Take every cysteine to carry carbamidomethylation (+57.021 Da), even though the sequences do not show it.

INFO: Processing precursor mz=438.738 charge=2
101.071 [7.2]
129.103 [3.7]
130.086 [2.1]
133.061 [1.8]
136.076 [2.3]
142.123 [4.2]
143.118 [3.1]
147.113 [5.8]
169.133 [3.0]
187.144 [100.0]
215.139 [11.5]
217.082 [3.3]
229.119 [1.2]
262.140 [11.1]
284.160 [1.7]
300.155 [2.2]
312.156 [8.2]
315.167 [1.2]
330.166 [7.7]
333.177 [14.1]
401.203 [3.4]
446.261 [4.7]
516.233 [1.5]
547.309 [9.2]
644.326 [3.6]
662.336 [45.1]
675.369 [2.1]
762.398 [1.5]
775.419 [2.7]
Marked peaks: 147.113: y1 | 262.140: y2 | 333.177: y3 | 446.261: y4 | 547.309: y5 | 662.336: y6 | 775.419: y7 | 215.139: b2 | 330.166: b3 | 129.103: y1-H2O | 130.086: y1-NH3 | 315.167: y3-H2O | 644.326: y6-H2O | 312.156: b3-H2O | 187.144: a2 | 217.082: int DT | 229.119: int ID | 300.155: int IAD | 401.203: int DTIA
Match: TIDTIADK (0.99)
Modifications: none | Chemical formula: C37H65N9O15 | Calculated monoisotopic mass: 875.4600 Da | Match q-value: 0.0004 | Observed mass: 875.461 Da | Residues whose order the peaks leave open: none

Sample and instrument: Species in the dataset: Homo sapiens and Burkholderia thailandensis. Recorded for this sample: extract: total lysate (input); fraction: gel band 10. The peptides result from digestion with trypsin. These spectra were measured on Q Exactive.